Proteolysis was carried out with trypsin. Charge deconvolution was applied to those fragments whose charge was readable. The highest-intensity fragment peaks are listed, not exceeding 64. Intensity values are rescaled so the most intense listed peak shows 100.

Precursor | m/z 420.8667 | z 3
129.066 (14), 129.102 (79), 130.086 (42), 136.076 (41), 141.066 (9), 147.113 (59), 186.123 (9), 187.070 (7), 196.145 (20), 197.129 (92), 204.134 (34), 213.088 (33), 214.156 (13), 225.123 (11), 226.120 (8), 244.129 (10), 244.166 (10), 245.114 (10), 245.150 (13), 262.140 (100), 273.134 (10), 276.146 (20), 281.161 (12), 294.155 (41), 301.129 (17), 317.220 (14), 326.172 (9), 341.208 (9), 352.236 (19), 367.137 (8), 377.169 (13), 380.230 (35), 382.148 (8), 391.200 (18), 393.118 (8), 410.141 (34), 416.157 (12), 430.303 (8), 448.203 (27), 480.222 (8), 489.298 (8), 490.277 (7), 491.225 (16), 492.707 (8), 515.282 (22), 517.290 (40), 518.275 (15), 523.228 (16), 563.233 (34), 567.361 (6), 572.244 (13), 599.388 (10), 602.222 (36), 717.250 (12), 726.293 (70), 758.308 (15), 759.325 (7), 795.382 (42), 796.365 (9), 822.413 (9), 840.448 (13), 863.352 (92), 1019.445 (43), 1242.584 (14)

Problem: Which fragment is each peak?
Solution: y1-H2O (129.102), y1-NH3 (130.086), Imm-Y (136.076), y1 (147.113), internal DA (187.070), a2 (214.156), b2-NH3 (225.123), y2-H2O (244.129), y2-NH3 (245.114), y2 (262.140), internal HY-CO (273.134), b3-H2O (281.161), internal GVH (294.155), internal HY (301.129), y3 (377.169), b4-H2O (380.230), internal HYD (416.157), y4 (448.203), b9-H2O^2 (491.225), b5-H2O (517.290), b5-NH3 (518.275), y5 (563.233), y6 (726.293), b7-H2O (795.382), b7-NH3 (796.365), y7 (863.352), y9 (1019.445)

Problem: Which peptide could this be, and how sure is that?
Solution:
- QLGVHYDADDK 0.99

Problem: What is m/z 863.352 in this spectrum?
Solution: The identity of the m/z 863.352 peak is y7: the last 7 residues (HYDADDK), charge 1+.

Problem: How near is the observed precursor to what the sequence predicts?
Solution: The calculated m/z equals 420.8667; accordingly, the error equals 0.0 ppm.

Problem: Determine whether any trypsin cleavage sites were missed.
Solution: None present.